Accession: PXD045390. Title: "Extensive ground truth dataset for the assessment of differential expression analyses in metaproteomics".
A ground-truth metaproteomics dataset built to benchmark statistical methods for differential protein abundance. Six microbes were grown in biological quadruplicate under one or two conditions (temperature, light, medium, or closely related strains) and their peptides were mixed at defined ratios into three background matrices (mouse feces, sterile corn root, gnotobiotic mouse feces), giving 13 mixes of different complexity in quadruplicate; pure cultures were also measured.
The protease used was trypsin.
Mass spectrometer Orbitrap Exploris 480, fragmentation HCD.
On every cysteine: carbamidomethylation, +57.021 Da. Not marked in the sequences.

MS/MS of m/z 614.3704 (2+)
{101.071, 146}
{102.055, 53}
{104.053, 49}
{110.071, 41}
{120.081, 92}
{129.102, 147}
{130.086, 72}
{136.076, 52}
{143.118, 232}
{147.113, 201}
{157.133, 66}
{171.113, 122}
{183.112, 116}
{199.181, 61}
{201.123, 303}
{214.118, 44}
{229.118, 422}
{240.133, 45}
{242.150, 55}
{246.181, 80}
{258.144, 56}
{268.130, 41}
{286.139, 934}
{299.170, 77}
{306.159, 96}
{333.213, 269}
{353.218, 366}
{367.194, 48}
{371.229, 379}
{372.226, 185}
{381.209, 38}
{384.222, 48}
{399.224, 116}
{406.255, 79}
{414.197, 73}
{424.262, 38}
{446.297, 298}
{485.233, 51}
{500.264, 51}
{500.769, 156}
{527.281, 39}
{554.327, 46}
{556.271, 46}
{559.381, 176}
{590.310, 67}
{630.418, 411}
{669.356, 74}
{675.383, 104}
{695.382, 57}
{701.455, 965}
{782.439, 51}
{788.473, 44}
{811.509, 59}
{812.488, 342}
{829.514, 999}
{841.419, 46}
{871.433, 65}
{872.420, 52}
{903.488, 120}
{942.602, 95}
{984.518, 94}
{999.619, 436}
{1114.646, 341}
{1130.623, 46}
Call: LDGLQAAILSVK 0.99
Formula: C55H98N14O17 | Calculated monoisotopic mass: 1226.7234 Da | Error: +2.3 ppm | Intensity explained: 77% | Bonds covered: 11 of 11 | Measured neutral mass: 1226.726 Da | Stretches of unproven order: none
Fragment ions:
- y1, 147.113
- y2, 246.181
- y3, 333.213
- y4, 446.297
- y5, 559.381
- y6, 630.418
- y7, 701.455
- y8, 829.514
- y9, 942.602
- y10, 999.619
- y11, 1114.646
- b2, 229.118
- b3, 286.139
- b4, 399.224
- b5, 527.281
- b7, 669.356
- b8, 782.439
- y1-H2O, 129.102
- y1-NH3, 130.086
- y8-H2O, 811.509
- y8-NH3, 812.488
- y8-H2O 2+, 406.255
- b3-H2O, 268.130
- b4-H2O, 381.209
- a2, 201.123
- a3, 258.144
- a4, 371.229
- int GL-CO, 143.118
- int GL, 171.113
- int LQ, 242.150
- int GLQ, 299.170
- int LQAA, 384.222
- int DGLQ, 414.197
- Imm-Q, 101.071
Likely co-fragmented peptide: VGGLDLGFVPGAK (2+, m/z 615.35): b3 214.118, y4 372.226, y7 675.383, y9 903.488, y12 1130.623